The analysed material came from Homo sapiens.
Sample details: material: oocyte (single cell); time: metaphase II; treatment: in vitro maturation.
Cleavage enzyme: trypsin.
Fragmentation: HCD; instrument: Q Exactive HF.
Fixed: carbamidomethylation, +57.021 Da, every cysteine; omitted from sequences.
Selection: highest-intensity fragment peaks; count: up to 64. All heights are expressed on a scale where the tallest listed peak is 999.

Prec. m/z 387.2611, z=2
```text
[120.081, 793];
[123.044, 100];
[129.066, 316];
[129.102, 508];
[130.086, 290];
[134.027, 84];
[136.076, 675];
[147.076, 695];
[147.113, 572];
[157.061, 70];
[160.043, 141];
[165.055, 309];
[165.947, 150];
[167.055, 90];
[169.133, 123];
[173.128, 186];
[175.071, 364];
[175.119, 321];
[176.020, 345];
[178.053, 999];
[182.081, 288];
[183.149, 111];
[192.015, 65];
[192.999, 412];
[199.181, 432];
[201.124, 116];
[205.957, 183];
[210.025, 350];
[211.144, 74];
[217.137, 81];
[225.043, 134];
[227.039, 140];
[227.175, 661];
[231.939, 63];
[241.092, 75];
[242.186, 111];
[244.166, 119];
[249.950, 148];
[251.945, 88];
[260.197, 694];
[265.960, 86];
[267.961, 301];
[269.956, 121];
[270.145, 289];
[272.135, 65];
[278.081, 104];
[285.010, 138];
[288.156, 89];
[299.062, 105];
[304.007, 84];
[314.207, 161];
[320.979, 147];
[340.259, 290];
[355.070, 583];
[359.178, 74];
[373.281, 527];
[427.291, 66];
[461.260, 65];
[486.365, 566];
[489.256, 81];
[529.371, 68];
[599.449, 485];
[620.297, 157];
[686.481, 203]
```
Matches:
#1 SSLIILK (confidence 0.50)
#2 SSLIIIK (confidence 0.50)
Mass alone cannot separate the I and L versions.
Neutral mass: 772.508 Da
Explained peaks (first sequence): a2 = 147.08, y2 = 260.20, y1 = 147.11, y4 = 486.37, y3 = 373.28, y1-H2O = 129.10, y5 = 599.45, b2 = 175.07, int LII = 340.26, y1-NH3 = 130.09, b3-H2O = 270.15, y6 = 686.48, int SLI = 314.21, y2-H2O = 242.19, b3 = 288.16, b2-H2O = 157.06, int SLII = 427.29